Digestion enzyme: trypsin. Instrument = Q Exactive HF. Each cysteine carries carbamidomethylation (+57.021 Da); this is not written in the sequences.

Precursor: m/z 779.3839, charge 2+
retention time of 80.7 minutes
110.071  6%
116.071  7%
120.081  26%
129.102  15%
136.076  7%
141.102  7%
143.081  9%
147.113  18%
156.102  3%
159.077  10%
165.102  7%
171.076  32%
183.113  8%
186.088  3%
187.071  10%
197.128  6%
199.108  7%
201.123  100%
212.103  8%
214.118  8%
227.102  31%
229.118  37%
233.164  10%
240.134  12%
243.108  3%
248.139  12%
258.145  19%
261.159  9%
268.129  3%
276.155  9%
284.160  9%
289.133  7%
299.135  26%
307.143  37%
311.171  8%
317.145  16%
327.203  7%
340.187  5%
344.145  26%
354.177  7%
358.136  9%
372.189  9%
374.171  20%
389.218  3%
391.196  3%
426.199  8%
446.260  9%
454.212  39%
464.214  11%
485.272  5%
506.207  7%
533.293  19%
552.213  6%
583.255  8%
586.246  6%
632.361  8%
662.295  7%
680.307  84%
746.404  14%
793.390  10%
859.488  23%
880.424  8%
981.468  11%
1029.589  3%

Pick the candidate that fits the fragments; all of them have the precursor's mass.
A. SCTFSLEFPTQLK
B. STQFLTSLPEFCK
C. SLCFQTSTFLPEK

Best fit: B
Matched b and y fragment ions: 1 for A, 10 for B and 3 for C.

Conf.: firm
Explained peaks:
| m/z | ion |
|---|---|
| 147.113 | y1 |
| 307.143 | y2 |
| 454.212 | y3 |
| 583.255 | y4 |
| 680.307 | y5 |
| 793.390 | y6 |
| 880.424 | y7 |
| 981.468 | y8 |
| 317.145 | b3 |
| 464.214 | b4 |
| 129.102 | y1-H2O |
| 289.133 | y2-H2O |
| 662.295 | y5-H2O |
| 171.076 | b2-H2O |
| 299.135 | b3-H2O |
| 340.187 | internal-LPE |
| 374.171 | internal-PEF |
| 389.218 | internal-QFL |
| 120.081 | F immonium |